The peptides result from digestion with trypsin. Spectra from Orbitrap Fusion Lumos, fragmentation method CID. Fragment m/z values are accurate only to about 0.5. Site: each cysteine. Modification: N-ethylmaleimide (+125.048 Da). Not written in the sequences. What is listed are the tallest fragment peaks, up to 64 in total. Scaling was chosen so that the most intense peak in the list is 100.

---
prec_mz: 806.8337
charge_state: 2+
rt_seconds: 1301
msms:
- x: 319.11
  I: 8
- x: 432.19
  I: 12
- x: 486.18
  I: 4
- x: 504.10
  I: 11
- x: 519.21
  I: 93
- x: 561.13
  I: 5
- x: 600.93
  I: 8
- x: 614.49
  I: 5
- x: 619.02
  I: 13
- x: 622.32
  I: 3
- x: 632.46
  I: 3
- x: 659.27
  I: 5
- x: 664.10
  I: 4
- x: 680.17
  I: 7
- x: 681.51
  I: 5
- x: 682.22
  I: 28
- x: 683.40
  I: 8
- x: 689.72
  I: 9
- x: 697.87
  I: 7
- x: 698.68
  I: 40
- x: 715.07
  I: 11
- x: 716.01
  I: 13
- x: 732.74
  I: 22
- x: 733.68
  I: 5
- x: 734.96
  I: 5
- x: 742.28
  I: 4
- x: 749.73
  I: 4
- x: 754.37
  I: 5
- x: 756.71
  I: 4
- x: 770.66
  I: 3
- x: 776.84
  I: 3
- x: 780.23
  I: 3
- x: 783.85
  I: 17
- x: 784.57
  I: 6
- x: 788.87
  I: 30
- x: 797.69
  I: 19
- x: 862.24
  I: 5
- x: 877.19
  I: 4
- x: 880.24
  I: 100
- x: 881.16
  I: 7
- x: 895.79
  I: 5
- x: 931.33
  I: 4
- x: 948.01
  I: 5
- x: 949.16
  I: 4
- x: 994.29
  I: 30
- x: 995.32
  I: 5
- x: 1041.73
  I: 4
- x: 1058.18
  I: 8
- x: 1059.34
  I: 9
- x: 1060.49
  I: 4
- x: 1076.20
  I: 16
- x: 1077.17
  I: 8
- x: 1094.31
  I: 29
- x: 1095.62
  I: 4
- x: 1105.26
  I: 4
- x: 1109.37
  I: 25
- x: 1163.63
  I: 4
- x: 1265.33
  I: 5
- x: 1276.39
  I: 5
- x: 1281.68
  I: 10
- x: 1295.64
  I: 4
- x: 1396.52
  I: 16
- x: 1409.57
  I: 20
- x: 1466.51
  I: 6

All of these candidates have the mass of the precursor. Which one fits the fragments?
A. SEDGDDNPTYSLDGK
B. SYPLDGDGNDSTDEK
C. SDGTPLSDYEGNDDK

(A)

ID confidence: firm
Fragment assignments: 319.11: y3, 432.19: y4, 519.21: y5, 682.22: y6, 880.24: y8, 994.29: y9, 1109.37: y10, 1281.68: y12, 1396.52: y13, 698.68: y13^2+, 504.10: b5, 619.02: b6, 931.33: b9, 1094.31: b10, 1409.57: b13, 1466.51: b14, 862.24: y8-18, 689.72: y13-18^2+, 486.18: b5-18, 715.07: b7-18, 716.01: b7-17, 1076.20: b10-18, 1276.39: b12-18, 797.69: prec-18^2+, 683.40: y6 M+1, 881.16: y8 M+1, 995.32: y9 M+1